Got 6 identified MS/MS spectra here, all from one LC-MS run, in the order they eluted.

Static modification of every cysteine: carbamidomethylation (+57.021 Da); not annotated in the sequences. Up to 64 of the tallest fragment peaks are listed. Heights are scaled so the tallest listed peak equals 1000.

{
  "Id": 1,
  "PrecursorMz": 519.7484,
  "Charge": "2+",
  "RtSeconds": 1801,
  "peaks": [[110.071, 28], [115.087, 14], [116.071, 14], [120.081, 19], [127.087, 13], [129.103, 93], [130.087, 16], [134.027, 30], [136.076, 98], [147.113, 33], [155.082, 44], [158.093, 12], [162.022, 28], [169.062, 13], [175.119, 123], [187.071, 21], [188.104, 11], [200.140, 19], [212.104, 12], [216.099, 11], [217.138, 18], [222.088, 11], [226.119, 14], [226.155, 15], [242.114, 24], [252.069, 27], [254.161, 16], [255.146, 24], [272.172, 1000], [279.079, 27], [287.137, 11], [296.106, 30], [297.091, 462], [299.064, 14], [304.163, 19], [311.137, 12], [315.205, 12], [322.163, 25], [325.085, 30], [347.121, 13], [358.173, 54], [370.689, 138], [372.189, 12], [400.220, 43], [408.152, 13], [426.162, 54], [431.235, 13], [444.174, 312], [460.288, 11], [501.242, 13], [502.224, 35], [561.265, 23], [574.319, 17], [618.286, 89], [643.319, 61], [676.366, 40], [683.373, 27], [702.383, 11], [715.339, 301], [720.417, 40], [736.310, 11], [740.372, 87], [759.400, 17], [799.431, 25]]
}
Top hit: NTM[Oxidation]SELTAR
Chance of being right: 90%
Other possibilities: none
Mass error: +1.0 ppm
Explained intensity: 6%
Protein match: Glyoxylate reductase/hydroxypyruvate reductase (733128, Q1HPN4)
Peak labels:
* 175.12 = y1 +R
* 460.29 = y4 +LTA
* 676.37 = y6 +SE
* 216.10 = b2 +NT
* 158.09 = y1-17
* 759.40 = y7-64
* 188.10 = a2

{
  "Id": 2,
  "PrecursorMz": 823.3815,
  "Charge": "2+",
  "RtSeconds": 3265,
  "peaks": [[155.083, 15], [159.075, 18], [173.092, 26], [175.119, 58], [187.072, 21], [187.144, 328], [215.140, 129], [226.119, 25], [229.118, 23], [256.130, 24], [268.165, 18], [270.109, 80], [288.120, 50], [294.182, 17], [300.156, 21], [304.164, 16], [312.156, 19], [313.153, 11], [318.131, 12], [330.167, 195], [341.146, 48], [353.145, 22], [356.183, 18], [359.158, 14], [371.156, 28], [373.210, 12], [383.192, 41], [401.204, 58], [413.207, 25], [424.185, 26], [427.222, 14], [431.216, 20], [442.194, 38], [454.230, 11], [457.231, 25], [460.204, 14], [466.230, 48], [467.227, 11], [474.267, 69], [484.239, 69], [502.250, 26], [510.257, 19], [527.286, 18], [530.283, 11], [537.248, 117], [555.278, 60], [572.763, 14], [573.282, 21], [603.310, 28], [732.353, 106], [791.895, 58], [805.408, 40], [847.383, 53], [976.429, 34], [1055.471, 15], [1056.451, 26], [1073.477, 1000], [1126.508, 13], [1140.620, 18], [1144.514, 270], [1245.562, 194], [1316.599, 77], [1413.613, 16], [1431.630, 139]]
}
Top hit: TLDATAPEDEEGIER
Chance of being right: 99%
Other possibilities: none
Mass error: +0.3 ppm
Explained intensity: 85%
Protein match: palmitoyl-protein hydrolase (692950, Q2F5Q1)
Peak labels:
* 175.12 = y1 +R
* 304.16 = y2 +E
* 474.27 = y4 +GI
* 603.31 = y5 +E
* 732.35 = y6 +E
* 847.38 = y7 +D
* 976.43 = y8 +E
* 1073.48 = y9 +P
* 537.25 = y9^2
* 1144.51 = y10 +A
* 572.76 = y10^2
* 1245.56 = y11 +T
* 1316.60 = y12 +A
* 1431.63 = y13 +D
* 215.14 = b2 +TL
* 330.17 = b3 +D
* 401.20 = b4 +A
* 502.25 = b5 +T
* 573.28 = b6 +A
* 1055.47 = y9-18
* 1056.45 = y9-17
* 1126.51 = y10-18
* 1413.61 = y13-18
* 312.16 = b3-18
* 383.19 = b4-18
* 484.24 = b5-18
* 555.28 = b6-18
* 187.14 = a2
* 373.21 = a4
* 155.08 = AT-18 internal
* 159.08 = DA-28 internal
* 173.09 = AT internal
* 187.07 = DA internal
* 229.12 = LD internal
* 270.11 = DAT-18 internal
* 288.12 = DAT internal
* 300.16 = LDA internal
* 359.16 = DATA internal

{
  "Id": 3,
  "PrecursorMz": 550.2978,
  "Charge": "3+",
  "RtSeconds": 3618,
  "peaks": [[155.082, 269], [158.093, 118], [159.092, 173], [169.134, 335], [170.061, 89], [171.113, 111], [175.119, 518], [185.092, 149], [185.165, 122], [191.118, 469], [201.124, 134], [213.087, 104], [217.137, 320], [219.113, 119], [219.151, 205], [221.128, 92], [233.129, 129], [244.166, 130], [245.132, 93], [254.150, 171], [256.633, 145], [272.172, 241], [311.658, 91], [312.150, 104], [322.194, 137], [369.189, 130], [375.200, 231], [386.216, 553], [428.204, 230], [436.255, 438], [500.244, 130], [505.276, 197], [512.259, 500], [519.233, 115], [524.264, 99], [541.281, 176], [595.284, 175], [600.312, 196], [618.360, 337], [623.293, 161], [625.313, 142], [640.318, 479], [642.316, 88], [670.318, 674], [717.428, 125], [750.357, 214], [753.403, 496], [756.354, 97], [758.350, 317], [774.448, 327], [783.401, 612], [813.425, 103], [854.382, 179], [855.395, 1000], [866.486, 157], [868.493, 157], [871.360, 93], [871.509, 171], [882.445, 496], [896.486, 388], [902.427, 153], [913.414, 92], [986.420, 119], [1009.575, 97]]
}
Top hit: RPDTAELLLQHAER
Chance of being right: 99%
Other possibilities: none
Mass error: +1.4 ppm
Explained intensity: 34%
Protein match: Vitellogenin domain-containing protein (A0A8R2R577)
Peak labels:
* 175.12 = y1 +R
* 375.20 = y3 +AE
* 512.26 = y4 +H
* 256.63 = y4^2
* 640.32 = y5 +Q
* 753.40 = y6 +L
* 866.49 = y7 +L
* 369.19 = b3 +RPD
* 670.32 = b6 +TAE
* 783.40 = b7 +L
* 896.49 = b8 +L
* 1009.58 = b9 +L
* 158.09 = y1-17
* 623.29 = y5-17
* 311.66 = y5-18^2
* 312.15 = y5-17^2
* 868.49 = a8
Probable second peptide in the scan: IDPGVLTQTR/2 at m/z 550.31, with y4 505.28, y5 618.36, y6 717.43, y7 774.45

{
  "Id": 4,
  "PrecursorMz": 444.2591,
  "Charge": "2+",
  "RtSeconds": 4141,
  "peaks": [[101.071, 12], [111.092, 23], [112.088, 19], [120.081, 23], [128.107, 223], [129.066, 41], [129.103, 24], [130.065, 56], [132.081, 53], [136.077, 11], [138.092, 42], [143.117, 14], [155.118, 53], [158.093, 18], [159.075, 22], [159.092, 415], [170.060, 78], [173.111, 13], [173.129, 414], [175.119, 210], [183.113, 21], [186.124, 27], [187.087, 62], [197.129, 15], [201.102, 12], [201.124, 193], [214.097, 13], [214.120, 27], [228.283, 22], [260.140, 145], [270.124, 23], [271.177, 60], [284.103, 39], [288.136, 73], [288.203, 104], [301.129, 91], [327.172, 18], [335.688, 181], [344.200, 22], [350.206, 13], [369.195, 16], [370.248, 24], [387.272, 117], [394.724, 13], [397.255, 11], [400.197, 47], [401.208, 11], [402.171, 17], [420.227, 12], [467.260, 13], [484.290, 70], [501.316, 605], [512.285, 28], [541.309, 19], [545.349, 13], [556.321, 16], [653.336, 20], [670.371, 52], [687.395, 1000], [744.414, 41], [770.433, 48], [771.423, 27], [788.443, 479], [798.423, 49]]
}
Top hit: VTWNVIR
Chance of being right: 99%
Other possibilities: none
Mass error: +1.3 ppm
Explained intensity: 80%
Protein match: H(+)-transporting two-sector ATPase (100037424, A1E9B3)
Peak labels:
* 175.12 = y1 +R
* 288.20 = y2 +I
* 387.27 = y3 +V
* 501.32 = y4 +N
* 687.40 = y5 +W
* 344.20 = y5^2
* 788.44 = y6 +T
* 394.72 = y6^2
* 201.12 = b2 +VT
* 158.09 = y1-17
* 271.18 = y2-17
* 370.25 = y3-17
* 484.29 = y4-17
* 670.37 = y5-17
* 335.69 = y5-17^2
* 770.43 = y6-18
* 771.42 = y6-17
* 183.11 = b2-18
* 369.20 = b3-18
* 173.13 = a2
* 186.12 = NV-28 internal
* 214.12 = NV internal
* 260.14 = TW-28 internal
* 270.12 = TW-18 internal
* 288.14 = TW internal
* 301.13 = WN internal
* 400.20 = WNV internal
* 112.09 = immonium R-17
* 159.09 = immonium W

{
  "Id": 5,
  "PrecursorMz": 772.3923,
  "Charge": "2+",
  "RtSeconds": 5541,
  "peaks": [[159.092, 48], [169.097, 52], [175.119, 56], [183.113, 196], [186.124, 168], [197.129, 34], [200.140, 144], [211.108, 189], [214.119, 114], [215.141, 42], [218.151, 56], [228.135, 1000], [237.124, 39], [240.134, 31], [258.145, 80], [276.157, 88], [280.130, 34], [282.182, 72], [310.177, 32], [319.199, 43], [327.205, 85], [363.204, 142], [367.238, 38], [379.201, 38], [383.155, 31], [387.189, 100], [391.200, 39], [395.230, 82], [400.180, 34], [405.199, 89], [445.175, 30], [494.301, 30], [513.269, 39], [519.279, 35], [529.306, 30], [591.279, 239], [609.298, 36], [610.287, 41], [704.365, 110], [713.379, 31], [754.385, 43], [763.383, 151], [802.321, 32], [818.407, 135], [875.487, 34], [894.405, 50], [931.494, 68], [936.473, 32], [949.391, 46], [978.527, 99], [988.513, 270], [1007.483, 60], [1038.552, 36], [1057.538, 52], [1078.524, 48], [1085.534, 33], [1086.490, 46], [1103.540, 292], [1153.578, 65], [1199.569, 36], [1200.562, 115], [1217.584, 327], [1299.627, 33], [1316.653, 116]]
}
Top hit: LNVNDGLNLWEEK
Chance of being right: 99%
Other possibilities: none
Mass error: +1.4 ppm
Explained intensity: 69%
Peak labels:
* 276.16 = y2 +EK
* 405.20 = y3 +E
* 591.28 = y4 +W
* 704.37 = y5 +L
* 818.41 = y6 +N
* 931.49 = y7 +L
* 988.51 = y8 +G
* 1103.54 = y9 +D
* 1217.58 = y10 +N
* 609.30 = y10^2
* 1316.65 = y11 +V
* 228.14 = b2 +LN
* 327.21 = b3 +V
* 258.15 = y2-18
* 387.19 = y3-18
* 1085.53 = y9-18
* 1199.57 = y10-18
* 1200.56 = y10-17
* 1299.63 = y11-17
* 211.11 = b2-17
* 310.18 = b3-17
* 936.47 = b9-17
* 200.14 = a2
* 763.38 = p-18^2
* 186.12 = NV-28 internal
* 214.12 = NV internal
* 445.18 = WEE internal
* 159.09 = immonium W

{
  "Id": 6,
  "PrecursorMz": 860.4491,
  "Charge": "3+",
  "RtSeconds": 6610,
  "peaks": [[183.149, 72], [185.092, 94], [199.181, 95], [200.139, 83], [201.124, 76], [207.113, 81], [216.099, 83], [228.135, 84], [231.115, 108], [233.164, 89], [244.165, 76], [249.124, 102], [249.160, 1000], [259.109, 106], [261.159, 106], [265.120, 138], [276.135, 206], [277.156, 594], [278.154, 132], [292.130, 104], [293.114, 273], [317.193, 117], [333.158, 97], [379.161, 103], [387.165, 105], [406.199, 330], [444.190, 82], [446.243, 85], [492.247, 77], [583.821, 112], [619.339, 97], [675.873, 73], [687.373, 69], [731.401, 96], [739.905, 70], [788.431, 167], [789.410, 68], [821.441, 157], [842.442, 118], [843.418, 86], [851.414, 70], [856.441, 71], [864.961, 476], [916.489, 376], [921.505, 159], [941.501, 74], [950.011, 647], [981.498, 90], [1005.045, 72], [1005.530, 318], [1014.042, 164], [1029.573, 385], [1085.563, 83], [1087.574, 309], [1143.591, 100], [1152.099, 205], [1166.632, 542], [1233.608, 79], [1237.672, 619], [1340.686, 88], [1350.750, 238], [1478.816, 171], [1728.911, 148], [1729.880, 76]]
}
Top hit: IYEFQGISYQIAHLQTQLEAAR
Chance of being right: 99%
Other possibilities: none
Mass error: +2.9 ppm
Explained intensity: 80%
Protein match: Short/branched chain specific acyl-CoA dehydrogenase, mitochondrial (acade, Q19P04)
Peak labels:
* 317.19 = y3 +AAR
* 446.24 = y4 +E
* 687.37 = y6 +QL
* 788.43 = y7 +T
* 916.49 = y8 +Q
* 1029.57 = y9 +L
* 1166.63 = y10 +H
* 583.82 = y10^2
* 1237.67 = y11 +A
* 619.34 = y11^2
* 1350.75 = y12 +I
* 675.87 = y12^2
* 1478.82 = y13 +Q
* 739.91 = y13^2
* 821.44 = y14^2 +Y
* 1728.91 = y15 +S
* 864.96 = y15^2
* 921.51 = y16^2 +I
* 950.01 = y17^2 +G
* 1014.04 = y18^2 +Q
* 1087.57 = y19^2 +F
* 1152.10 = y20^2 +E
* 277.16 = b2 +IY
* 406.20 = b3 +E
* 731.40 = y13-17^2
* 856.44 = y15-17^2
* 941.50 = y17-17^2
* 1005.05 = y18-18^2
* 1005.53 = y18-17^2
* 1143.59 = y20-17^2
* 249.16 = a2
* 201.12 = IS internal
* 265.12 = YE-28 internal
* 276.14 = FQ internal
* 292.13 = YQ internal
* 293.11 = YE internal
* 333.16 = FQG internal
* 379.16 = SYQ internal
* 492.25 = ISYQ internal

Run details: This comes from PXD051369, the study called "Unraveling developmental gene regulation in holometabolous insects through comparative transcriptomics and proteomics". Species: Bombyx mori. Conditions of this sample: material: whole animal; time: pupa, day 3 post-pupation; stage: pupa. Proteins were cut into peptides with trypsin. Spectra were acquired by HCD fragmentation; the instrument was Orbitrap Exploris 480.